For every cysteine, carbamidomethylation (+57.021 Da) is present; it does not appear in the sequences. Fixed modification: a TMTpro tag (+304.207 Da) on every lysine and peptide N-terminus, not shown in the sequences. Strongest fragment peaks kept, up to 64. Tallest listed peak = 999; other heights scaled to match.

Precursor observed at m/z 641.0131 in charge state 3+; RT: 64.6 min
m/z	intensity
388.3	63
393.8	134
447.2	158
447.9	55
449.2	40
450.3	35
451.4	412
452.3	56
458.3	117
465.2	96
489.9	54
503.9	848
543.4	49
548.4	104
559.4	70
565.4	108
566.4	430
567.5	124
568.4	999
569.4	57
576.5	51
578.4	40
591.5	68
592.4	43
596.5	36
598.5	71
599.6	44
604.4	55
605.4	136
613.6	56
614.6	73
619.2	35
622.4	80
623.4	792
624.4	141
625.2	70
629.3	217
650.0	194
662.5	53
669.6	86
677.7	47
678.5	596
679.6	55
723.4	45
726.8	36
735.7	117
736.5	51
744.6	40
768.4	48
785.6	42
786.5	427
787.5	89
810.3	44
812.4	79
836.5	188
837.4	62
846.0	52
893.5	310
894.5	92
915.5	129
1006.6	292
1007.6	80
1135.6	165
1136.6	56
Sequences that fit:
1. AMDTLGIEYGDK (confident, 99%)
Precursor mass error: +0.8 ppm | Intensity explained: 80% | Bond coverage: 9 of 11 | From protein: Guanine nucleotide-binding protein G(o) subunit alpha (GNAO1, P09471) | Observed mass: 1920.017 Da | Order not fixed by the main ion series: A1-D3
Peaks accounted for:
* 451.4 = y1+
* 566.4 = y2+
* 623.4 = y3+
* 786.5 = y4+
* 393.8 = y4++
* 915.5 = y5+
* 458.3 = y5++
* 543.4 = y7++
* 622.4 = b3+
* 723.4 = b4+
* 836.5 = b5+
* 893.5 = b6+
* 447.2 = b6++
* 1006.6 = b7+
* 503.9 = b7++
* 1135.6 = b8+
* 568.4 = b8++
* 650.0 = b9++
* 678.5 = b10++
* 735.7 = b11++
* 548.4 = y2-H2O+
* 605.4 = y3-H2O+
* 768.4 = y4-H2O+
* 604.4 = b3-H2O+
* 669.6 = b10-H2O++
* 452.3 = y1+ M+1
* 567.5 = y2+ M+1
* 624.4 = y3+ M+1
* 787.5 = y4+ M+1
* 837.4 = b5+ M+1
* 894.5 = b6+ M+1
* 1007.6 = b7+ M+1
* 1136.6 = b8+ M+1

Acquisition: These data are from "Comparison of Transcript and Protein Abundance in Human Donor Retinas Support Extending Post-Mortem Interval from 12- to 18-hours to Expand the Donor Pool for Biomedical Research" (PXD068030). This one is from Homo sapiens. The sample: material: retina (macular punch inferior to fovea); mixed in multiplex: post-mortem interval 12 h and 18 h, 7 donors; fraction: high pH fraction 27% acetonitrile. The peptides result from digestion with trypsin. MS2 spectra: CID, acquired on Orbitrap Eclipse. Fragment m/z values are accurate only to about 0.5.